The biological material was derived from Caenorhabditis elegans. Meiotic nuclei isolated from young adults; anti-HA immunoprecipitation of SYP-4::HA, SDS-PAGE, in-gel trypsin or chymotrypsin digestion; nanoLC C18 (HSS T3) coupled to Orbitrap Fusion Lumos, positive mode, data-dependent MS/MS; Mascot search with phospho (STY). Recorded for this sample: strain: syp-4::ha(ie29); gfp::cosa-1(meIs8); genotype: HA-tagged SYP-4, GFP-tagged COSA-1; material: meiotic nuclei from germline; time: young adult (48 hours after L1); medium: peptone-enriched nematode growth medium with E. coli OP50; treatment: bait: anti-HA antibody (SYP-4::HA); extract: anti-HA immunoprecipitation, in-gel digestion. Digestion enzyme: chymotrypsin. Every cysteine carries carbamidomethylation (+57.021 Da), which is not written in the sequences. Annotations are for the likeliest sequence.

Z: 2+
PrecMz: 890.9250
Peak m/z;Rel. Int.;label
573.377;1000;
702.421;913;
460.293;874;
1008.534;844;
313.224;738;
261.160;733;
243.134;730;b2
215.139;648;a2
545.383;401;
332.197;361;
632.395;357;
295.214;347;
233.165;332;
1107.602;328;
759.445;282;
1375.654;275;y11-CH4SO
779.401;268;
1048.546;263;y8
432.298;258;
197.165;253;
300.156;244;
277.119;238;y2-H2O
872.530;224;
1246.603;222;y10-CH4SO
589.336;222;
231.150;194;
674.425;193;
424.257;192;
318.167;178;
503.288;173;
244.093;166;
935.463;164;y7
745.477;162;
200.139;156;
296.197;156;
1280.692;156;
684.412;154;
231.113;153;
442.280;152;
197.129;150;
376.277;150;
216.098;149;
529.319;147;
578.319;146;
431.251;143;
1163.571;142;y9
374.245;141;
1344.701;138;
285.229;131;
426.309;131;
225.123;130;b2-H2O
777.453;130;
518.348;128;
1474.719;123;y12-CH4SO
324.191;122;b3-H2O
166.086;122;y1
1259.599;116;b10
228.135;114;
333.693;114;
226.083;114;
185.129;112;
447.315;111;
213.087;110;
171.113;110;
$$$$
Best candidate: ELVEM[+15.9949]DIREQLNEF
Estimated probability: 90%
Mods: oxidation on M5 | Formula: C76H121N19O28S | Error: +0.3 ppm | Share of listed intensity explained: 19% | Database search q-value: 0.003 | Order not shown by the fragments: E1-L2, V3-M5, R8-Q10, L11-E13